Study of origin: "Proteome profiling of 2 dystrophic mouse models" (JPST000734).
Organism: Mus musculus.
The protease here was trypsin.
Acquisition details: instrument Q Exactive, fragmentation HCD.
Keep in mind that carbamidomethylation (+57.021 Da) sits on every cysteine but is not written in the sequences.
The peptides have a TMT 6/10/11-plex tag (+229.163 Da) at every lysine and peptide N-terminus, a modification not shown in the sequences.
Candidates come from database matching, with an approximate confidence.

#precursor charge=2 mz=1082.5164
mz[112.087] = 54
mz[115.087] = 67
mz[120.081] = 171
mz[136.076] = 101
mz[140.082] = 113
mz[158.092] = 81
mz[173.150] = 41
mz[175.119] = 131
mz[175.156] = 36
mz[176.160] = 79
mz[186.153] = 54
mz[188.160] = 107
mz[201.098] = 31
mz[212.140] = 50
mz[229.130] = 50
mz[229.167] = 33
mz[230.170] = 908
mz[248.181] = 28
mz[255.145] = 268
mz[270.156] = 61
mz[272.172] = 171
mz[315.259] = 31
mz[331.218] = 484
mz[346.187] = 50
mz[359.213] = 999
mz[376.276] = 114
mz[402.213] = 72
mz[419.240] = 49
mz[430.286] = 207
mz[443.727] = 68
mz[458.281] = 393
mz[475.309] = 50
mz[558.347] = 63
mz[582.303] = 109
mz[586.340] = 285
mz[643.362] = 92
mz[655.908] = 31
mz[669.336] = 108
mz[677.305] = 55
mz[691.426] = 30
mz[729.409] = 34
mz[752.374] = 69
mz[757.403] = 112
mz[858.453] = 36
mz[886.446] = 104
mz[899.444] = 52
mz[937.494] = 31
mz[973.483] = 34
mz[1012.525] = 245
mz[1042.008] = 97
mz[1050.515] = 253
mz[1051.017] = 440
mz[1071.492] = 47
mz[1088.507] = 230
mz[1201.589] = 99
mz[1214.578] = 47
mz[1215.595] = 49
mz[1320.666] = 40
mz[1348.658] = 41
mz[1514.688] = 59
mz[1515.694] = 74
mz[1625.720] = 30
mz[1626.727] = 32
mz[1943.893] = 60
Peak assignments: 175.119 [y1], 272.172 [y2], 419.240 [y3], 582.303 [y4], 669.336 [y5], 359.213 [b1], 458.281 [b2], 586.340 [b3], 643.362 [b4], 757.403 [b5], 886.446 [b6], 973.483 [b7], 1088.507 [b8], 1201.589 [b9], 1348.658 [b10], 158.092 [y1-NH3], 255.145 [y2-NH3], 402.213 [y3-NH3], 752.374 [y6-CH4SO], 899.444 [y7-CH4SO], 1012.525 [y8-CH4SO], 1214.578 [y10-CH4SO], 1514.688 [y13-CH4SO], 331.218 [a1], 430.286 [a2], 558.347 [a3], 729.409 [a5], 858.453 [a6], 1320.666 [a10], 1050.515 [p-CH4SO++], 112.087 [Imm-R-NH3], 120.081 [Imm-F], 136.076 [Imm-Y], 230.170 [whole tag], 1051.017 [p-CH4SO++ isotope], 1515.694 [y13-CH4SO isotope]
Interpretation: EVQGNESDLFM(ox)SYFPR [very strong]
Calculated mass: 2163.0146 Da | Error: +1.7 ppm | Explained intensity: 81% | Bond coverage: 15 of 15 | Source protein: Macrophage-capping protein (Capg, P24452) | Protein positions: 97-112 | Taxon: Mus musculus | Observed mass: 2163.018 Da | Residues whose order the peaks leave open: none